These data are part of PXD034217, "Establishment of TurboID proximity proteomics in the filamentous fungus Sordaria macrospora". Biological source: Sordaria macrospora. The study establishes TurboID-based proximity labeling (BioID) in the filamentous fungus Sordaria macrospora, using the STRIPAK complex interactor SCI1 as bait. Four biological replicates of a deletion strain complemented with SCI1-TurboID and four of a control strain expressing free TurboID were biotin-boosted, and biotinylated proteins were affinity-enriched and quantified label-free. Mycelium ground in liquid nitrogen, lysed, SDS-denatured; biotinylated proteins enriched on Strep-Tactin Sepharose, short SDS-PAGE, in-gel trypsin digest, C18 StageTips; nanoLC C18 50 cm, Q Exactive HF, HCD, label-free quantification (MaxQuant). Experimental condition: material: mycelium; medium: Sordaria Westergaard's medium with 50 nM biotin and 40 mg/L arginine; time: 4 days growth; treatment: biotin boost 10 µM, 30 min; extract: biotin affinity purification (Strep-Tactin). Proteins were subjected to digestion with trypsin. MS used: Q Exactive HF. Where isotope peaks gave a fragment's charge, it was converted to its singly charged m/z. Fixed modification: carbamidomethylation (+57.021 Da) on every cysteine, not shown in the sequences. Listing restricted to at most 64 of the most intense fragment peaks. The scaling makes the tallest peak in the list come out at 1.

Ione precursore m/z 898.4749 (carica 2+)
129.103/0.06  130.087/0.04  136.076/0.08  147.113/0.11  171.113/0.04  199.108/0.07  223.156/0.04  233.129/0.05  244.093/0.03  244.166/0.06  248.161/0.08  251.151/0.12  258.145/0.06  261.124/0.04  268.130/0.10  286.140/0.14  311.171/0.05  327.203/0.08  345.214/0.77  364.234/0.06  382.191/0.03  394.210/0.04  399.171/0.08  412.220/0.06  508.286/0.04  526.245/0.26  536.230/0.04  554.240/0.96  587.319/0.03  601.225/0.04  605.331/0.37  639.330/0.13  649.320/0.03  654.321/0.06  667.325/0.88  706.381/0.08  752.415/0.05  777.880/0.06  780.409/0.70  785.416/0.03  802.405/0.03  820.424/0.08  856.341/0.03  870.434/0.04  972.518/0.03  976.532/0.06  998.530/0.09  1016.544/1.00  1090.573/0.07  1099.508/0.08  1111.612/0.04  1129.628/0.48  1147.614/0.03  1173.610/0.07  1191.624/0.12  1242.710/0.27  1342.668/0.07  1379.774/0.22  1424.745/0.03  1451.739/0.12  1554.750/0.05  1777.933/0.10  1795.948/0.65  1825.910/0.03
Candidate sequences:
  (+27.99)-IGSMHLLPVNTPYPTK [likely, 80%]
  IGS(+27.99)MHLLPVNTPYPTK [long shot, 5%]
Species: Sordaria macrospora
Peak assignments (first sequence):
  147.11 y1
  248.16 y2
  345.21 y3
  605.33 y5
  706.38 y6
  820.42 y7
  1016.54 y9
  1129.63 y10
  1242.71 y11
  1379.77 y12
  199.11 b2
  286.14 b3
  554.24 b5
  667.33 b6
  780.41 b7
  976.53 b9
  1090.57 b10
  1191.62 b11
  1451.74 b13
  129.10 y1-H2O
  130.09 y1-NH3
  327.20 y3-H2O
  587.32 y5-H2O
  802.41 y7-H2O
  998.53 y9-H2O
  1111.61 y10-H2O
  268.13 b3-H2O
  399.17 b4-H2O
  536.23 b5-H2O
  649.32 b6-H2O
  1173.61 b11-H2O
  171.11 a2
  258.15 a3
  526.25 a5
  639.33 a6
  752.42 a7
  1795.95 parent
  223.16 internal-HL-CO
  233.13 internal-PY-CO
  251.15 internal-HL
  261.12 internal-PY
  311.17 internal-PVN
  364.23 internal-HLL
  382.19 internal-MHL
  412.22 internal-PVNT
  136.08 imm(Y)